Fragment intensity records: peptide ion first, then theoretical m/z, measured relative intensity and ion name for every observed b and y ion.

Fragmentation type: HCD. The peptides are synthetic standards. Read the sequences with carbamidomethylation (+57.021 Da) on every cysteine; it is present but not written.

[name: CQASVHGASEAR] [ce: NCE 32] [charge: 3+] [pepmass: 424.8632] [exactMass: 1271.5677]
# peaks
175.119	17% [y1]
246.156	37% [y2]
289.096	11% [b2]
342.150	2% [b6^2]
360.134	6% [b3]
364.178	70% [y7^2]
375.199	3% [y3]
413.712	7% [y8^2]
447.166	2% [b4]
457.228	10% [y9^2]
462.231	13% [y4]
492.746	19% [y10^2]
533.268	15% [y5]
590.289	100% [y6]
727.348	29% [y7]
826.417	2% [y8]
913.449	3% [y9]

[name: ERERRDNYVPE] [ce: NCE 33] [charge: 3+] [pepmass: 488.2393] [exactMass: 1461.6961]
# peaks
148.060	2% [y1]
245.113	100% [y2]
286.151	1% [b2]
344.182	1% [y3]
364.202	4% [b5^2]
415.194	2% [b3]
421.715	6% [b6^2]
478.736	6% [b7^2]
524.762	1% [y8^2]
560.268	28% [b8^2]
571.295	1% [b4]
589.283	2% [y9^2]
609.802	39% [b9^2]
658.329	1% [b10^2]
667.334	2% [y10^2]

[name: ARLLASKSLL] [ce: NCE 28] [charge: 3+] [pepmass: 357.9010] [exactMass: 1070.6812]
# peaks
132.102	94% [y1]
228.146	100% [b2]
245.186	8% [y2]
341.230	90% [b3]
414.259	14% [b8^2]
454.314	68% [b4]
460.313	41% [y4]
525.351	17% [b5]
547.345	27% [y5]
612.383	11% [b6]
618.382	9% [y6]
740.478	13% [b7]

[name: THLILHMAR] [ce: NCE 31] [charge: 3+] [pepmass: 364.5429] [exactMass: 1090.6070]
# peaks
175.119	42% [y1]
239.114	51% [b2]
246.156	30% [y2]
257.631	63% [y4^2]
314.173	18% [y5^2]
352.198	48% [b3]
370.715	5% [y6^2]
377.197	100% [y3]
427.257	5% [y7^2]
465.282	14% [b4]
514.255	61% [y4]
578.366	4% [b5]
627.340	51% [y5]
740.424	17% [y6]
853.508	3% [y7]

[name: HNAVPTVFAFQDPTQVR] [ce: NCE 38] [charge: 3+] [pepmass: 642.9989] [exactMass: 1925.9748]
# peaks
175.119	11% [y1]
252.109	12% [b2]
260.137	1% [b5^2]
274.187	5% [y2]
300.677	2% [y5^2]
310.661	1% [b6^2]
323.146	16% [b3]
360.195	1% [b7^2]
402.246	2% [y3]
422.215	37% [b4]
422.220	37% [y7^2]
433.730	1% [b8^2]
469.248	1% [b9^2]
503.294	5% [y4]
600.346	100% [y5]
620.315	12% [b6]
715.373	15% [y6]
719.383	30% [b7]
827.405	2% [b15^2]
838.444	2% [y15^2]
843.432	12% [y7]
866.452	4% [b8]
937.489	4% [b9]
990.500	11% [y8]
1061.537	5% [y9]
1208.606	3% [y10]

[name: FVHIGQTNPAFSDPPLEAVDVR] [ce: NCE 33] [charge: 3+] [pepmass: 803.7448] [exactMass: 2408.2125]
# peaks
175.119	17% [y1]
274.187	64% [y2]
384.203	20% [b3]
389.214	4% [y3]
449.233	8% [b8^2]
449.753	14% [y8^2]
497.287	9% [b4]
497.759	6% [b9^2]
498.280	61% [y9^2]
533.277	5% [b10^2]
554.309	4% [b5]
559.320	8% [y5]
682.367	9% [b6]
688.362	12% [y6]
783.415	10% [b7]
801.446	10% [y7]
897.458	47% [b8]
898.499	47% [y8]
994.510	6% [b9]
995.552	100% [y9]
1065.548	14% [b10]
1110.579	9% [y10]
1197.611	22% [y11]
1344.679	5% [y12]
1414.675	12% [b13]

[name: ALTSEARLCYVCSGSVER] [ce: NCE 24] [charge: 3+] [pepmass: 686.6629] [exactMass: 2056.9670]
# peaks
175.119	2% [y1]
185.128	17% [b2]
286.176	7% [b3]
373.208	1% [b4]
397.677	7% [y7^2]
403.230	3% [y3]
447.211	2% [y8^2]
490.262	2% [y4]
501.755	3% [b9^2]
502.251	1% [b5]
547.283	9% [y5]
583.287	6% [b10^2]
608.758	2% [y10^2]
632.821	5% [b11^2]
634.315	16% [y6]
712.837	2% [b12^2]
729.389	2% [b7]
743.350	5% [y12^2]
778.869	16% [y13^2]
794.346	33% [y7]
842.473	2% [b8]
843.390	13% [y14^2]
877.914	1% [b16^2]
886.906	34% [y15^2]
893.415	8% [y8]
937.430	100% [y16^2]
942.435	2% [b17^2]
993.972	2% [y17^2]
1002.504	5% [b9]
1056.478	4% [y9]
1165.567	6% [b10]
1264.635	4% [b11]

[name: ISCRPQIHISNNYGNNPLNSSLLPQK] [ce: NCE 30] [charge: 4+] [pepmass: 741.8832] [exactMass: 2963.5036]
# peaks
147.113	9% [y1]
201.123	2% [b2]
275.171	3% [y2]
372.224	68% [y3]
485.308	11% [y4]
496.758	8% [b8^2]
548.822	4% [y10^2]
553.300	5% [b9^2]
585.618	3% [b15^3]
623.632	23% [b16^3]
653.838	5% [b11^2]
655.983	5% [b17^3]
685.424	5% [y6]
710.859	31% [b12^2]
772.456	12% [y7]
792.391	22% [b13^2]
820.902	24% [b14^2]
855.451	13% [b7]
877.923	33% [b15^2]
886.499	52% [y8]
934.945	100% [b16^2]
992.509	9% [b8]
999.583	9% [y9]
1040.013	3% [b18^2]
1096.636	12% [y10]
1105.594	9% [b9]

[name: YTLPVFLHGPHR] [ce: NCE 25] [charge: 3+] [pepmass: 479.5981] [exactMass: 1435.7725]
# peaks
175.119	3% [y1]
233.630	1% [y4^2]
265.118	17% [b2]
302.159	3% [y5^2]
358.701	1% [y6^2]
378.202	1% [b3]
409.231	2% [y3]
432.235	8% [y7^2]
466.252	12% [y4]
481.770	5% [y8^2]
530.296	100% [y9^2]
574.324	1% [b5]
586.838	51% [y10^2]
603.311	11% [y5]
637.362	18% [y11^2]
716.395	4% [y6]
863.464	6% [y7]
962.532	2% [y8]
1059.585	2% [y9]

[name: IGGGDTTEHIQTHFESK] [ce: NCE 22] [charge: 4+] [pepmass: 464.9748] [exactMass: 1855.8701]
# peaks
147.113	1% [y1]
171.113	6% [b2]
228.134	1% [b3]
234.145	4% [y2]
324.161	1% [y5^2]
363.187	1% [y3]
374.685	1% [y6^2]
376.193	1% [y9^3]
400.183	1% [b5]
419.207	1% [y10^3]
434.693	1% [b9^2]
438.714	1% [y7^2]
449.881	1% [b13^3]
452.890	1% [y11^3]
486.572	3% [y12^3]
495.256	1% [y8^2]
498.904	1% [b14^3]
510.256	1% [y4]
524.914	2% [y13^3]
541.918	1% [b15^3]
543.922	8% [y14^3]
555.265	1% [b11^2]
562.929	37% [y15^3]
563.786	3% [y9^2]
570.929	1% [b16^3]
581.936	100% [y16^3]
602.278	1% [b7]
605.789	1% [b12^2]
628.307	2% [y10^2]
647.315	1% [y5]
674.318	1% [b13^2]
678.831	5% [y11^2]
729.355	7% [y12^2]
748.362	1% [y6]
786.868	3% [y13^2]
815.379	5% [y14^2]
843.890	1% [y15^2]
868.380	1% [b9]
876.421	1% [y7]
989.505	1% [y8]

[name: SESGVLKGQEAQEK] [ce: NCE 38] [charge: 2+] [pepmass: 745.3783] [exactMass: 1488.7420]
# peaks
147.113	27% [y1]
217.082	78% [b2]
276.155	23% [y2]
304.114	12% [b3]
361.135	31% [b4]
404.214	11% [y3]
459.238	10% [y8^2]
460.204	25% [b5]
475.251	31% [y4]
515.780	7% [y9^2]
573.288	5% [b6]
593.825	4% [y11^2]
604.294	16% [y5]
637.341	15% [y12^2]
701.383	2% [b7]
732.352	7% [y6]
758.404	6% [b8]
789.374	100% [y7]
886.463	5% [b9]
917.469	62% [y8]
1015.505	5% [b10]
1030.553	46% [y9]
1086.543	6% [b11]
1129.621	5% [y10]
1186.643	6% [y11]
1214.601	3% [b12]
1273.675	12% [y12]

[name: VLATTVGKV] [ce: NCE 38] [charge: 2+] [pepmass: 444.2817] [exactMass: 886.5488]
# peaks
118.086	4% [y1]
213.160	90% [b2]
246.181	48% [y2]
252.163	1% [y5^2]
284.197	8% [b3]
302.687	1% [y6^2]
303.203	100% [y3]
385.742	2% [b8^2]
402.271	35% [y4]
486.292	2% [b5]
503.319	18% [y5]
604.366	15% [y6]
675.404	26% [y7]
770.477	2% [b8]
788.488	6% [y8]

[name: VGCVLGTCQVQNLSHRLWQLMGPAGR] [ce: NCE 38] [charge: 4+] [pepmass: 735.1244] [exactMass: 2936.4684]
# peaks
157.097	30% [b2]
175.119	100% [y1]
317.128	94% [b3]
457.252	19% [y5]
529.280	18% [b5]
588.292	41% [y6]
711.383	31% [y12^2]
746.374	27% [b19^3]
754.899	56% [y13^2]
811.441	32% [y14^2]
829.435	31% [y8]
868.462	67% [y15^2]
932.492	98% [y16^2]
982.026	60% [y17^2]
1015.514	26% [y9]
1046.055	27% [y18^2]
1126.070	22% [y19^2]
1261.647	21% [y22^2]

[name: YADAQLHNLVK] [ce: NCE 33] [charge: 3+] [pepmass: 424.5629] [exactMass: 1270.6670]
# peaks
147.113	100% [y1]
235.108	27% [b2]
237.158	5% [y4^2]
246.181	23% [y2]
350.135	4% [b3]
362.229	5% [y6^2]
426.259	9% [y7^2]
461.777	31% [y8^2]
473.308	31% [y4]
519.291	41% [y9^2]
554.809	37% [y10^2]
610.367	41% [y5]
723.451	35% [y6]
851.510	8% [y7]